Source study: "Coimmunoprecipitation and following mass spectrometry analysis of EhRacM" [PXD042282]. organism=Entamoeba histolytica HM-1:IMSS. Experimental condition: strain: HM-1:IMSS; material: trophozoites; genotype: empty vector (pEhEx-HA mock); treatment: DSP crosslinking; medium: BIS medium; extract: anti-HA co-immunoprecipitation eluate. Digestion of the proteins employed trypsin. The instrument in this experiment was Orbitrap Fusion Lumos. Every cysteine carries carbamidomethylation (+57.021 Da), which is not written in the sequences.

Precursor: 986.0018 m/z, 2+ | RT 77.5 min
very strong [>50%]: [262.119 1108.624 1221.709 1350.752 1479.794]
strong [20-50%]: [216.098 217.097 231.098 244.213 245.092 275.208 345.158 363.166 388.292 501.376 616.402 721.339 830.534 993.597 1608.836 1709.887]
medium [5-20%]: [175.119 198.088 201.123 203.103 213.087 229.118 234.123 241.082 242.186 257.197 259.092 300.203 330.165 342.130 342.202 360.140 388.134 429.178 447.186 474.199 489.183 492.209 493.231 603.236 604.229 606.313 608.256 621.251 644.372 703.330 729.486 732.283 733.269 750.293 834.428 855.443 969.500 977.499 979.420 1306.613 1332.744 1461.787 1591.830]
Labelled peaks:
y2 +KK	275.208
y3 +I	388.292
y4 +I	501.376
y5 +D	616.402
y6 +I	729.486
y7 +T	830.534
y8 +Y	993.597
y9 +D	1108.624
y10 +I	1221.709
y11 +E	1350.752
y12 +E	1479.794
y13 +E	1608.836
y14 +T	1709.887
y14(2+)	855.443
b2 +FN	262.119
b3 +T	363.166
b4 +E	492.209
b5 +E	621.251
b6 +E	750.293
y2-18	257.197
y11-18	1332.744
y12-18	1461.787
b2-17	245.092
b3-18	345.158
b4-18	474.199
b5-18	603.236
b5-17	604.229
b6-18	732.283
b6-17	733.269
a2	234.123
int(NT-18)	198.088
int(ID-28)	201.123
int(TE-28)	203.103
int(TE-18)	213.087
int(NT)	216.098
int(ID)	229.118
int(TE)	231.098
int(EE-18)	241.082
int(IK)	242.186
int(EE)	259.092
int(TID)	330.165
int(TEE-18)	342.130
int(IDI)	342.202
int(TEE)	360.140
int(EEE)	388.134
int(TEEE)	489.183
int(IDYT)	493.231
Top hit: FNTEEEIDYTIDIIKK
Conf.: very strong
Formula: C89H139N19O31; Monoisotopic mass: 1969.9884 Da; Explained intensity: 84%; Bonds covered: 13 of 15; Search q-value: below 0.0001; Source protein: cysteine desulfurase (EHI_136380, A0A8U0WPM8); Location: 362-377; Species: Entamoeba histolytica; Measured neutral mass: 1969.989 Da